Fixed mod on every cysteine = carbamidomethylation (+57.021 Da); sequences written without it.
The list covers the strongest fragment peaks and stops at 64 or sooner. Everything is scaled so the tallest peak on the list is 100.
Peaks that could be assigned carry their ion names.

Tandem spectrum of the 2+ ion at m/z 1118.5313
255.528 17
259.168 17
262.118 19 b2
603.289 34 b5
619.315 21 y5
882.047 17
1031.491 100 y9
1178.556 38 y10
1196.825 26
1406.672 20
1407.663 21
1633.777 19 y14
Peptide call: NFNNLNINNFPSNNMNNIK
How sure: 90%
Next best: none
Modified residues: none | Calculated mass: 2235.0491 Da | Mass error: -0.5 ppm | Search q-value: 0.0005 | Residues the ladder does not order: N1-F2, N3-L5, N6-N9, P11-N14, M15-K19

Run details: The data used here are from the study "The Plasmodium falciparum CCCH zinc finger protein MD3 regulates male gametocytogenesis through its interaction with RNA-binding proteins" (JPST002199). Experimental condition: organism: Plasmodium falciparum. Protease used: trypsin. Fragmented by HCD.